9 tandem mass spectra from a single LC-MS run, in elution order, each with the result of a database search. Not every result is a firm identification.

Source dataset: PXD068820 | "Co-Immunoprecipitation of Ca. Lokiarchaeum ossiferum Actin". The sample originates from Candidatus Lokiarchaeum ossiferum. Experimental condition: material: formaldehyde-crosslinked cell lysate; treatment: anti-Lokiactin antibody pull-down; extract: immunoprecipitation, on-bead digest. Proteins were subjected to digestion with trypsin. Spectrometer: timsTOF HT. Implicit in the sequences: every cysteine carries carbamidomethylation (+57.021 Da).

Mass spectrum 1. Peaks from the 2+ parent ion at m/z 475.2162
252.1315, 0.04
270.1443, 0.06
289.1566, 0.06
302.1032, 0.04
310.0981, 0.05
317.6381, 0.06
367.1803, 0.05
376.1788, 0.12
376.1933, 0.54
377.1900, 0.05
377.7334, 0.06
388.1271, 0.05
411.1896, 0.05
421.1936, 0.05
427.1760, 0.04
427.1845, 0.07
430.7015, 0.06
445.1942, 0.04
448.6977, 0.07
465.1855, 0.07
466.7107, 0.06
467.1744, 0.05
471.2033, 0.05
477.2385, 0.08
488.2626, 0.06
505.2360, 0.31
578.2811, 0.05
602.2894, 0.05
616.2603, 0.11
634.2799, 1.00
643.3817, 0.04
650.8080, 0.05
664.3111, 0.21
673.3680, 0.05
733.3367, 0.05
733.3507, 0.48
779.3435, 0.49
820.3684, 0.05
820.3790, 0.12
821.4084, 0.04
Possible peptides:
* Q[+0.9840]SVEESGGR (95%)
* QSVEESGGR isolated at M+1 (5%)
Deamidation and a 13C precursor both add about 1 Da.
Measured neutral mass: 948.418 Da | Stretches of unproven order: G7-R9
Identified fragments (best match):
252.1315, 0.04 ?
270.1443, 0.06 ?
289.1566, 0.06 y3
302.1032, 0.04 ?
310.0981, 0.05 ?
317.6381, 0.06 y6 2+
367.1803, 0.05 y7 2+
376.1788, 0.12 ?
376.1933, 0.54 y4
377.1900, 0.05 ?
377.7334, 0.06 ?
388.1271, 0.05 ?
411.1896, 0.05 ?
421.1936, 0.05 ?
427.1760, 0.04 ?
427.1845, 0.07 b4-H2O
430.7015, 0.06 ?
445.1942, 0.04 b4
448.6977, 0.07 ?
465.1855, 0.07 ?
466.7107, 0.06 precursor-NH3 2+
467.1744, 0.05 ?
471.2033, 0.05 ?
477.2385, 0.08 ?
488.2626, 0.06 ?
505.2360, 0.31 y5
578.2811, 0.05 ?
602.2894, 0.05 ?
616.2603, 0.11 y6-H2O
634.2799, 1.00 y6
643.3817, 0.04 ?
650.8080, 0.05 ?
664.3111, 0.21 ?
673.3680, 0.05 ?
733.3367, 0.05 ?
733.3507, 0.48 y7
779.3435, 0.49 ?
820.3684, 0.05 ?
820.3790, 0.12 y8
821.4084, 0.04 ?

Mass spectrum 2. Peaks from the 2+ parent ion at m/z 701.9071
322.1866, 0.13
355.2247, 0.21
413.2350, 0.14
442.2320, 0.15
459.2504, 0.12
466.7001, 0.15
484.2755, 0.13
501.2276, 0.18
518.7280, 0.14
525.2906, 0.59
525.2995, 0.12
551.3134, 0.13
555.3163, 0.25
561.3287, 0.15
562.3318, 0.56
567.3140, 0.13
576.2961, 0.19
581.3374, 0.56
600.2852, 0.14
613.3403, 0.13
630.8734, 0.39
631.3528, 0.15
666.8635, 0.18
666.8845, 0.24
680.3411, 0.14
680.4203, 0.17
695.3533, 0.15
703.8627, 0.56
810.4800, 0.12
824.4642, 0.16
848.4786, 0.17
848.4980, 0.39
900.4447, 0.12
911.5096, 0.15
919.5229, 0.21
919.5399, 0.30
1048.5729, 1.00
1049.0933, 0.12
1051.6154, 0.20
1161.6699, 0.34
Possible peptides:
* AAVIEAGTKPLPVH (99%)
Measured neutral mass: 1401.800 Da | Stretches of unproven order: G7-K9, P10-L11, P12-H14
Identified fragments:
322.1866, 0.13 ?
355.2247, 0.21 ?
413.2350, 0.14 ?
442.2320, 0.15 ?
459.2504, 0.12 ?
466.7001, 0.15 ?
484.2755, 0.13 b5
501.2276, 0.18 ?
518.7280, 0.14 ?
525.2906, 0.59 ?
525.2995, 0.12 ?
551.3134, 0.13 ?
555.3163, 0.25 b6
561.3287, 0.15 ?
562.3318, 0.56 y5
567.3140, 0.13 ?
576.2961, 0.19 ?
581.3374, 0.56 y11 2+
600.2852, 0.14 ?
613.3403, 0.13 ?
630.8734, 0.39 y12 2+
631.3528, 0.15 ?
666.8635, 0.18 ?
666.8845, 0.24 ?
680.3411, 0.14 ?
680.4203, 0.17 ?
695.3533, 0.15 ?
703.8627, 0.56 ?
810.4800, 0.12 ?
824.4642, 0.16 b9-NH3
848.4786, 0.17 ?
848.4980, 0.39 y8
900.4447, 0.12 ?
911.5096, 0.15 ?
919.5229, 0.21 ?
919.5399, 0.30 y9
1048.5729, 1.00 y10
1049.0933, 0.12 ?
1051.6154, 0.20 b11
1161.6699, 0.34 y11

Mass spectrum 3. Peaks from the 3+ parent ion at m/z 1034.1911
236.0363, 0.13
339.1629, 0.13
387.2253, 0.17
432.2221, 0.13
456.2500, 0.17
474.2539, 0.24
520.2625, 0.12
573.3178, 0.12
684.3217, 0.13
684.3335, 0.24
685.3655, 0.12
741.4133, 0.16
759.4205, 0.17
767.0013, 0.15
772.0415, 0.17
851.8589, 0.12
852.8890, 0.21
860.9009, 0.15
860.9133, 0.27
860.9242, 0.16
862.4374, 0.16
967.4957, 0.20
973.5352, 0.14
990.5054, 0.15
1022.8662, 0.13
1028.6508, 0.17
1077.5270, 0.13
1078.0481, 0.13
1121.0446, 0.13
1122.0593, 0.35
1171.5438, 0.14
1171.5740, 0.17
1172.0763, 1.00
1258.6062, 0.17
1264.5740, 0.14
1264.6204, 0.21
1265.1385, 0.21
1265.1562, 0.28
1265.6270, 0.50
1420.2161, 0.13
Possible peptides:
* SLSSVVSVTSSSQPVTCNVAHPATNTKVDK (90%)
Measured neutral mass: 3099.551 Da | Stretches of unproven order: S1-V5, S7-V8, Q13-H21, P22-V28, D29-K30
Identified fragments:
236.0363, 0.13 ?
339.1629, 0.13 ?
387.2253, 0.17 int(LSSV)
432.2221, 0.13 ?
456.2500, 0.17 b5-H2O
474.2539, 0.24 b5
520.2625, 0.12 ?
573.3178, 0.12 b6
684.3217, 0.13 ?
684.3335, 0.24 ?
685.3655, 0.12 ?
741.4133, 0.16 b8-H2O
759.4205, 0.17 b8
767.0013, 0.15 ?
772.0415, 0.17 ?
851.8589, 0.12 ?
852.8890, 0.21 ?
860.9009, 0.15 ?
860.9133, 0.27 ?
860.9242, 0.16 ?
862.4374, 0.16 ?
967.4957, 0.20 ?
973.5352, 0.14 y9
990.5054, 0.15 y18 2+
1022.8662, 0.13 ?
1028.6508, 0.17 ?
1077.5270, 0.13 y20 2+
1078.0481, 0.13 ?
1121.0446, 0.13 y21 2+
1122.0593, 0.35 ?
1171.5438, 0.14 ?
1171.5740, 0.17 y22 2+
1172.0763, 1.00 ?
1258.6062, 0.17 ?
1264.5740, 0.14 ?
1264.6204, 0.21 y24 2+
1265.1385, 0.21 ?
1265.1562, 0.28 ?
1265.6270, 0.50 ?
1420.2161, 0.13 b28 2+

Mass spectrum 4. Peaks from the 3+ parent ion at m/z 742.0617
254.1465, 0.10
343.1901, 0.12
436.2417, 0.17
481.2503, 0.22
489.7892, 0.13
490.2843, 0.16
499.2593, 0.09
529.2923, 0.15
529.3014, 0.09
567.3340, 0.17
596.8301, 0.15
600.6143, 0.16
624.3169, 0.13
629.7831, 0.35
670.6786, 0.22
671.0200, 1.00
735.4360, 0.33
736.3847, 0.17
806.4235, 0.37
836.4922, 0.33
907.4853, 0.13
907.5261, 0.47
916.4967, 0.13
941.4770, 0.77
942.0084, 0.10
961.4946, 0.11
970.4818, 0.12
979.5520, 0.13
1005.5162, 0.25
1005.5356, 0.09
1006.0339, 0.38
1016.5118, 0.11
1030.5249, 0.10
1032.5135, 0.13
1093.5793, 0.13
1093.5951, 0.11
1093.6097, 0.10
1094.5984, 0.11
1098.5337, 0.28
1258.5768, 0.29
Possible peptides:
* TLKGETTTEAVDAATAEK[+14.0157]VFK (45%)
* TLKGETTTEAVDAATAE[+14.0157]KVFK (40%)
Too few site-determining ions to place the modification firmly.
Measured neutral mass: 2223.163 Da
Identified fragments (best match):
254.1465, 0.10 ?
343.1901, 0.12 ?
436.2417, 0.17 ?
481.2503, 0.22 b9 2+
489.7892, 0.13 y9 2+
490.2843, 0.16 ?
499.2593, 0.09 ?
529.2923, 0.15 ?
529.3014, 0.09 b5
567.3340, 0.17 ?
596.8301, 0.15 y11 2+
600.6143, 0.16 ?
624.3169, 0.13 ?
629.7831, 0.35 ?
670.6786, 0.22 ?
671.0200, 1.00 ?
735.4360, 0.33 y6
736.3847, 0.17 precursor-NH3 3+
806.4235, 0.37 ?
836.4922, 0.33 y7
907.4853, 0.13 ?
907.5261, 0.47 y8
916.4967, 0.13 ?
941.4770, 0.77 y18 2+
942.0084, 0.10 ?
961.4946, 0.11 b9
970.4818, 0.12 ?
979.5520, 0.13 ?
1005.5162, 0.25 y19 2+
1005.5356, 0.09 ?
1006.0339, 0.38 ?
1016.5118, 0.11 ?
1030.5249, 0.10 b20-H2O 2+
1032.5135, 0.13 b10
1093.5793, 0.13 ?
1093.5951, 0.11 y10
1093.6097, 0.10 ?
1094.5984, 0.11 y10 13C
1098.5337, 0.28 ?
1258.5768, 0.29 ?

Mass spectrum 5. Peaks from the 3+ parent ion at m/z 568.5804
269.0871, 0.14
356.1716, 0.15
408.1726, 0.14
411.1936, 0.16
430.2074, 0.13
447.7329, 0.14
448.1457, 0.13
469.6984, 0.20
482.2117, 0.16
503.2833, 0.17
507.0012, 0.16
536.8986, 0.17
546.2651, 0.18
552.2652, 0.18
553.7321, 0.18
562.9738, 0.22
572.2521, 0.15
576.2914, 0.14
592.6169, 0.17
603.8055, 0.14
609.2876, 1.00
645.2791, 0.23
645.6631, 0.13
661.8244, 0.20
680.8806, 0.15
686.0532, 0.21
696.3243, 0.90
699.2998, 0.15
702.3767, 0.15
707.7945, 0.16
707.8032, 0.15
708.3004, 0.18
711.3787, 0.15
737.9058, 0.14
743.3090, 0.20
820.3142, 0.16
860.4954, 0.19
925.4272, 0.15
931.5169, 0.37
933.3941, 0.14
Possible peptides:
* AFAHW[+31.9898]FTDSGFEEK (40%)
Measured neutral mass: 1702.719 Da
Identified fragments:
269.0871, 0.14 ?
356.1716, 0.15 int(FAH)
408.1726, 0.14 ?
411.1936, 0.16 ?
430.2074, 0.13 ?
447.7329, 0.14 ?
448.1457, 0.13 ?
469.6984, 0.20 ?
482.2117, 0.16 ?
503.2833, 0.17 ?
507.0012, 0.16 ?
536.8986, 0.17 ?
546.2651, 0.18 ?
552.2652, 0.18 y4
553.7321, 0.18 ?
562.9738, 0.22 ?
572.2521, 0.15 ?
576.2914, 0.14 ?
592.6169, 0.17 ?
603.8055, 0.14 ?
609.2876, 1.00 y5
645.2791, 0.23 b5
645.6631, 0.13 ?
661.8244, 0.20 ?
680.8806, 0.15 ?
686.0532, 0.21 ?
696.3243, 0.90 y6
699.2998, 0.15 y11-NH3 2+
702.3767, 0.15 ?
707.7945, 0.16 ?
707.8032, 0.15 y11 2+
708.3004, 0.18 y11 2+ 13C
711.3787, 0.15 ?
737.9058, 0.14 ?
743.3090, 0.20 y12 2+
820.3142, 0.16 ?
860.4954, 0.19 ?
925.4272, 0.15 ?
931.5169, 0.37 ?
933.3941, 0.14 ?

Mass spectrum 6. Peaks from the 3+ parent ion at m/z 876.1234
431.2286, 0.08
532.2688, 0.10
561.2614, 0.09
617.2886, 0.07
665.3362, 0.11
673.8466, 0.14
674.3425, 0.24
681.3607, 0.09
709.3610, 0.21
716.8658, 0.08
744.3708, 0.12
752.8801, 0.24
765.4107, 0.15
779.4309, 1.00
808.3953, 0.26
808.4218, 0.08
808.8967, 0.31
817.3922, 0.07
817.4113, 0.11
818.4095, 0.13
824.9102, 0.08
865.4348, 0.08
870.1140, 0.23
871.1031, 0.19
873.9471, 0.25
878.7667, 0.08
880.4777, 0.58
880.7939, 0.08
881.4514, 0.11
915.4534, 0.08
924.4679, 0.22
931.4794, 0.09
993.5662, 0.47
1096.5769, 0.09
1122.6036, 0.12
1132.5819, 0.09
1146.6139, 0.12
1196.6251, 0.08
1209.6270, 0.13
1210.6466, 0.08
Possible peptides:
* TFTVTEKPDVIDASELTPAVTTYK (40%)
Measured neutral mass: 2625.348 Da
Identified fragments:
431.2286, 0.08 b4-H2O
532.2688, 0.10 ?
561.2614, 0.09 ?
617.2886, 0.07 ?
665.3362, 0.11 b12-NH3 2+
673.8466, 0.14 b12 2+
674.3425, 0.24 ?
681.3607, 0.09 ?
709.3610, 0.21 b13 2+
716.8658, 0.08 ?
744.3708, 0.12 b14-NH3 2+
752.8801, 0.24 b14 2+
765.4107, 0.15 ?
779.4309, 1.00 y7
808.3953, 0.26 b15-H2O 2+
808.4218, 0.08 ?
808.8967, 0.31 b15-H2O 2+ 13C
817.3922, 0.07 ?
817.4113, 0.11 ?
818.4095, 0.13 ?
824.9102, 0.08 ?
865.4348, 0.08 b16-NH3 2+
870.1140, 0.23 precursor-H2O 3+
871.1031, 0.19 ?
873.9471, 0.25 b16 2+
878.7667, 0.08 ?
880.4777, 0.58 y8
880.7939, 0.08 ?
881.4514, 0.11 ?
915.4534, 0.08 ?
924.4679, 0.22 b17 2+
931.4794, 0.09 ?
993.5662, 0.47 y9
1096.5769, 0.09 ?
1122.6036, 0.12 y10
1132.5819, 0.09 ?
1146.6139, 0.12 ?
1196.6251, 0.08 ?
1209.6270, 0.13 y11
1210.6466, 0.08 ?

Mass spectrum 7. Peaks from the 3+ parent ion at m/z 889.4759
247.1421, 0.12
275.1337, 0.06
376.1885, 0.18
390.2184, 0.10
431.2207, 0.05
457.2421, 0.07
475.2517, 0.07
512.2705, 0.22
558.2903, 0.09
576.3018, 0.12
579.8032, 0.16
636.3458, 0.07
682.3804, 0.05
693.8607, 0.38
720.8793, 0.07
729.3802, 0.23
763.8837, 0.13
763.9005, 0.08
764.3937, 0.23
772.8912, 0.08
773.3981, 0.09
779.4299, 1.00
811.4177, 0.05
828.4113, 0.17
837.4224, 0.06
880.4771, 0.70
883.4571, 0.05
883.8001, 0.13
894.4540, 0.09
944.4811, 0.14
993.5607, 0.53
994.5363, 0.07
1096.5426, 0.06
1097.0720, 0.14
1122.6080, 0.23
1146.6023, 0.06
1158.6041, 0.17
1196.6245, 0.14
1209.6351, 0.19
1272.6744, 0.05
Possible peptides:
* TFTVTEKPEVIDALELTPAVTTYK (40%)
Measured neutral mass: 2665.406 Da
Identified fragments:
247.1421, 0.12 ?
275.1337, 0.06 ?
376.1885, 0.18 ?
390.2184, 0.10 y7 2+
431.2207, 0.05 b4-H2O
457.2421, 0.07 ?
475.2517, 0.07 ?
512.2705, 0.22 y4
558.2903, 0.09 b10-NH3 2+
576.3018, 0.12 ?
579.8032, 0.16 ?
636.3458, 0.07 ?
682.3804, 0.05 y6
693.8607, 0.38 ?
720.8793, 0.07 ?
729.3802, 0.23 ?
763.8837, 0.13 ?
763.9005, 0.08 b14-H2O 2+
764.3937, 0.23 b14-NH3 2+
772.8912, 0.08 ?
773.3981, 0.09 ?
779.4299, 1.00 y7
811.4177, 0.05 ?
828.4113, 0.17 ?
837.4224, 0.06 b15 2+
880.4771, 0.70 y8
883.4571, 0.05 ?
883.8001, 0.13 precursor-NH3 3+
894.4540, 0.09 ?
944.4811, 0.14 ?
993.5607, 0.53 y9
994.5363, 0.07 y18 2+
1096.5426, 0.06 ?
1097.0720, 0.14 ?
1122.6080, 0.23 y10
1146.6023, 0.06 ?
1158.6041, 0.17 ?
1196.6245, 0.14 ?
1209.6351, 0.19 y22 2+
1272.6744, 0.05 ?

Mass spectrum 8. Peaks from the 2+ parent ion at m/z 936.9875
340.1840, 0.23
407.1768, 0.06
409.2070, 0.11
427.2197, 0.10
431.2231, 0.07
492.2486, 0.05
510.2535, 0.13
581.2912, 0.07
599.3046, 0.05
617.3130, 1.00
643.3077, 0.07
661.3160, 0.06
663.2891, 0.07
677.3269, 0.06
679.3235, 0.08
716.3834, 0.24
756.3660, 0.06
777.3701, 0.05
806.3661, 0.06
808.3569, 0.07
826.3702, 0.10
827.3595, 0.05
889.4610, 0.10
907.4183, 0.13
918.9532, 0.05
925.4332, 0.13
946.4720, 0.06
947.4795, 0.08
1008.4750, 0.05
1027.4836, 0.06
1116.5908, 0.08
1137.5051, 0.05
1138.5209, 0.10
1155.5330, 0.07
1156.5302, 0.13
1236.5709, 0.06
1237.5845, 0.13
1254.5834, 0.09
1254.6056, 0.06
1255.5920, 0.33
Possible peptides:
* LWNDQVNLLLTEEER isolated at M+1 (60%)
Measured neutral mass: 1871.960 Da (M+1 peak)
Identified fragments:
340.1840, 0.23 ?
407.1768, 0.06 ?
409.2070, 0.11 ?
427.2197, 0.10 ?
431.2231, 0.07 ?
492.2486, 0.05 ?
510.2535, 0.13 ?
581.2912, 0.07 ?
599.3046, 0.05 ?
617.3130, 1.00 ?
643.3077, 0.07 ?
661.3160, 0.06 ?
663.2891, 0.07 y5
677.3269, 0.06 ?
679.3235, 0.08 ?
716.3834, 0.24 ?
756.3660, 0.06 b6
777.3701, 0.05 ?
806.3661, 0.06 ?
808.3569, 0.07 ?
826.3702, 0.10 ?
827.3595, 0.05 ?
889.4610, 0.10 y7
907.4183, 0.13 ?
918.9532, 0.05 ?
925.4332, 0.13 ?
946.4720, 0.06 ?
947.4795, 0.08 ?
1008.4750, 0.05 ?
1027.4836, 0.06 ?
1116.5908, 0.08 y9
1137.5051, 0.05 ?
1138.5209, 0.10 ?
1155.5330, 0.07 ?
1156.5302, 0.13 ?
1236.5709, 0.06 ?
1237.5845, 0.13 ?
1254.5834, 0.09 ?
1254.6056, 0.06 ?
1255.5920, 0.33 ?

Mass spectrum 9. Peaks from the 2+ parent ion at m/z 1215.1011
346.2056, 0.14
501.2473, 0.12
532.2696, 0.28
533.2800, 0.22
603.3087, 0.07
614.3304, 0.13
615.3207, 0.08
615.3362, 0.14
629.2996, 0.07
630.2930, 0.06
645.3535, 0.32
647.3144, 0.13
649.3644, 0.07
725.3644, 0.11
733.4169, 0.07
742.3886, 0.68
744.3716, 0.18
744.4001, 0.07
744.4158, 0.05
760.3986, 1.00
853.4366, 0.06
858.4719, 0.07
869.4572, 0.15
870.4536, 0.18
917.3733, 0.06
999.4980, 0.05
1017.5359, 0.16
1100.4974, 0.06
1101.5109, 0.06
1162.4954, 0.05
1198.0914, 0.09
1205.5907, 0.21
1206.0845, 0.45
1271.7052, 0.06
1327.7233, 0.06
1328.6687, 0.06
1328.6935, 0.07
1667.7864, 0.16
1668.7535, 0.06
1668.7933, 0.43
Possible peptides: unassigned
Measured neutral mass: 2428.188 Da